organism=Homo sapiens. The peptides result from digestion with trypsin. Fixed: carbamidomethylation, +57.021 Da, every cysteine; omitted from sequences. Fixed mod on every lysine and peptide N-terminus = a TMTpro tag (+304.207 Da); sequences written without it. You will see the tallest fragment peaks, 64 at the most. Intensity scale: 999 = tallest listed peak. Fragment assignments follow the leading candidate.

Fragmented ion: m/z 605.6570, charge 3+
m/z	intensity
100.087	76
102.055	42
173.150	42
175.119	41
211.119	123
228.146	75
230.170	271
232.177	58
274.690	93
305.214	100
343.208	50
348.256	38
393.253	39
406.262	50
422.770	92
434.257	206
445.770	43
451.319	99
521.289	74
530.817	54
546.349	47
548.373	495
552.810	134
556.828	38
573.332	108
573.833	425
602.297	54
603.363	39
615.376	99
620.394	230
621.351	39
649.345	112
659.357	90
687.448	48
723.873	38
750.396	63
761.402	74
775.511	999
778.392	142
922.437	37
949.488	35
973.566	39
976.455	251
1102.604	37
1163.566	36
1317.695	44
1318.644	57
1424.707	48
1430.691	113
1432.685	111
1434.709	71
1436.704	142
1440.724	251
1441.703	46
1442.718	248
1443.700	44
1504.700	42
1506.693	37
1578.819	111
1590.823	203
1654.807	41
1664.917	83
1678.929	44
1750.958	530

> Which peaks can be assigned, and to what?
451.319: y1+, 548.373: y2+, 274.690: y2++, 775.511: y4+, 445.770: y5++, 434.257: b1+, 521.289: b2+, 649.345: b3+, 778.392: b4+, 687.448: y3-NH3+, 976.455: b6-CH4SO+, 406.262: a1+, 621.351: a3+, 750.396: a4+, 102.055: E immonium, 305.214: tag ion

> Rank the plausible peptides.
ESQEM(ox)DARPK - 99%

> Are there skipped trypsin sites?
None present.